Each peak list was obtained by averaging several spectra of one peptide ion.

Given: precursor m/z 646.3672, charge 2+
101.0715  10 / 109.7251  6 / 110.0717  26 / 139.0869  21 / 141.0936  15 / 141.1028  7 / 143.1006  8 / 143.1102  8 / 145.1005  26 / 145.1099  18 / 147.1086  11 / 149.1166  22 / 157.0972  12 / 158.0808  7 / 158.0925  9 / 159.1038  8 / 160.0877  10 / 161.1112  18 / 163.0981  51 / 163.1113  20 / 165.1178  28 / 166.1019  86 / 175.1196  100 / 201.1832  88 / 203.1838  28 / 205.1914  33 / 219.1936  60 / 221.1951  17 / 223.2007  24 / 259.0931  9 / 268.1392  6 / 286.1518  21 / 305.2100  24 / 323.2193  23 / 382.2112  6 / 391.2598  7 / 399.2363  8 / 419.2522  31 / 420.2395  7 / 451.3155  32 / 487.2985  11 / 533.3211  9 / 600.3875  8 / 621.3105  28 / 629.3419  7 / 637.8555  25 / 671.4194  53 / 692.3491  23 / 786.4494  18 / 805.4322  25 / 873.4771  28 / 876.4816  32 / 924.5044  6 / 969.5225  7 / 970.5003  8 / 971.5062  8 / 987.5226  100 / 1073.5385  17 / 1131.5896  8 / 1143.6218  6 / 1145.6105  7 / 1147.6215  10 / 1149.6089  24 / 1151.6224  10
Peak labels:
y1 +R 175.1196
y4 +ALQ 487.2985
y5 +L 600.3875
y6 +A 671.4194
y7 +D 786.4494
y8 +S 873.4771
b1 +[+304.2054]-N 419.2522
b3 +SD 621.3105
b4 +A 692.3491
b5 +L 805.4322
b6 +A 876.4816
y1-NH3 158.0925
y2-NH3 286.1518
y3-NH3 399.2363
a1 391.2598
precursor-NH3^2 637.8555
Q immonium 101.0715
intact tag 305.2100
Matches:
  [+304.2054]-NSDALALQR (very high, 99%)
Formula: C47[13C]7H94N17[15N]O18; Monoisotopic mass: 1290.7199 Da; Backbone bonds with an ion: 7 of 8; Protein match: ATP-dependent dethiobiotin synthetase BioD 1 (bioD1, P13000); Position in protein: 53-61; Stretches of unproven order: L7-Q8

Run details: Organism of origin: Escherichia coli. Fragmentation by HCD.